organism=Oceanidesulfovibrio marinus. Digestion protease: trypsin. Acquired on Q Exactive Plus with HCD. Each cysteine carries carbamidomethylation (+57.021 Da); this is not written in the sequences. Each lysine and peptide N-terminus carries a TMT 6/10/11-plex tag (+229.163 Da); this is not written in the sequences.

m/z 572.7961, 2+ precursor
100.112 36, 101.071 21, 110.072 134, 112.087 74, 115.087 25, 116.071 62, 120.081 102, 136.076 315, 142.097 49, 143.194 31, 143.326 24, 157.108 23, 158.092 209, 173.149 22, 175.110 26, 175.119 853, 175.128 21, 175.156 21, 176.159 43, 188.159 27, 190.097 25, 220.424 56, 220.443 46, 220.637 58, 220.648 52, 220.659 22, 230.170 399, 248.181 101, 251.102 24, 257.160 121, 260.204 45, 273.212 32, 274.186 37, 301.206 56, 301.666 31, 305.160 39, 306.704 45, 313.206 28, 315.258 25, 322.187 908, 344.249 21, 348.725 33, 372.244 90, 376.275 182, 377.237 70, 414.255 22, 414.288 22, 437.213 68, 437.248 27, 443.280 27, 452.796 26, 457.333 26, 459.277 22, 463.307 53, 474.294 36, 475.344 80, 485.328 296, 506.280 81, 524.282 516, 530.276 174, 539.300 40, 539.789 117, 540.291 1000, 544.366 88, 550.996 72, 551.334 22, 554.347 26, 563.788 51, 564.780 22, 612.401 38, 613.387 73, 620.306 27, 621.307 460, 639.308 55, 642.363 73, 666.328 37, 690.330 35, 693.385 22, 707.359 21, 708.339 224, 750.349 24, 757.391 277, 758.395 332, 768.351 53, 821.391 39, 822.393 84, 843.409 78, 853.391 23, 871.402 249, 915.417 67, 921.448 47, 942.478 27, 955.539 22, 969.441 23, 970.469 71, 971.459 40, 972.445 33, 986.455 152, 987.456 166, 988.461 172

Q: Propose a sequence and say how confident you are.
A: FEN(deam)SYVR
How sure: confident, 99%
Not ruled out: none found

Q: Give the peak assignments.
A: 175.119 (y1), 524.282 (y4), 621.307 (b3), 230.170 (cleaved tag), 136.076 (imm Y), 871.402 (b5), 708.339 (b4), 158.092 (y1-NH3), 257.160 (y2-NH3), 120.081 (imm F), 506.280 (b2), 843.409 (a5), 112.087 (imm R-NH3), 970.469 (b6), 377.237 (b1), 639.308 (y5), 768.351 (y6), 563.788 (parent-H2O++), 274.186 (y2), 690.330 (b4-H2O), 942.478 (a6), 437.248 (y3), 853.391 (b5-H2O), 157.108 (y1-H2O)

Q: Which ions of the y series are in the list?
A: y1, y2, y3, y4, y5 and y6.

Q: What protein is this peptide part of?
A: Phosphoribosylamine--glycine ligase (purD, A0ABX6NHR4), residues 407 to 413.

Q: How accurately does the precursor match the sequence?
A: That is an error of +1.2 ppm, since the calculated m/z is 572.7954.

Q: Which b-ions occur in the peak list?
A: b1, b2, b3, b4, b5 and b6.